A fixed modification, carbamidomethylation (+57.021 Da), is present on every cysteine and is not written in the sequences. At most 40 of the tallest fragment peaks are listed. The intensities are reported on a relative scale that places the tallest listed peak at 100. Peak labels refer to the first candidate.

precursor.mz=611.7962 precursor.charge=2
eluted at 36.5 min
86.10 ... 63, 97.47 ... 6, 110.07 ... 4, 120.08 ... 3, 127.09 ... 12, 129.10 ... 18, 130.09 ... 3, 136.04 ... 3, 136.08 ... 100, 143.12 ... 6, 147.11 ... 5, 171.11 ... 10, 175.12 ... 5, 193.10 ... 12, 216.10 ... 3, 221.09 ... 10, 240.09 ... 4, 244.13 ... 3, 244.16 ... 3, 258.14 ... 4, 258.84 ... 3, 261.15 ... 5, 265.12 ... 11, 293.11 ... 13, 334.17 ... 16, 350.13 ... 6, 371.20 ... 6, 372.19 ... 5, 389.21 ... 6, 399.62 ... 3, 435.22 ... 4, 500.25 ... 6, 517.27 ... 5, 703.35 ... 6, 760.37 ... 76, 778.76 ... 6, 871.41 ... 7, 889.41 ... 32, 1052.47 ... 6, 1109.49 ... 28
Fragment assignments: 147.11 y1 | 261.15 y2 | 389.21 y3 | 517.27 y4 | 703.35 y5 | 760.37 y6 | 889.41 y7 | 1052.47 y8 | 1109.49 y9 | 171.11 b2 | 334.17 b3 | 129.10 y1-H2O | 130.09 y1-NH3 | 244.13 y2-NH3 | 371.20 y3-H2O | 372.19 y3-NH3 | 500.25 y4-NH3 | 143.12 a2 | 193.10 internal GY-CO | 221.09 internal GY | 265.12 internal YE-CO | 293.11 internal YE | 350.13 internal GYE | 86.10 imm L/I | 136.08 imm Y
First choice: LGYEGWQQNK
P(correct): 99%
Modifications: none
Molecular formula: C55H79N15O17
Error: +0.0 ppm
Explained intensity: 87%
Cleavages seen: 9 of 9
Residues whose order the peaks leave open: none

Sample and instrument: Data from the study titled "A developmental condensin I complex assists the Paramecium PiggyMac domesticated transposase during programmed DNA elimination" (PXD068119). Derived from Paramecium tetraurelia. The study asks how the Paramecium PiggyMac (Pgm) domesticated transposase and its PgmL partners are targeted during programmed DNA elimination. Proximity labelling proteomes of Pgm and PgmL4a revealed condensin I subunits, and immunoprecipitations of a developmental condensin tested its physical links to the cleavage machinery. Digestion was done with trypsin. The instrument in this experiment was timsTOF Pro 2.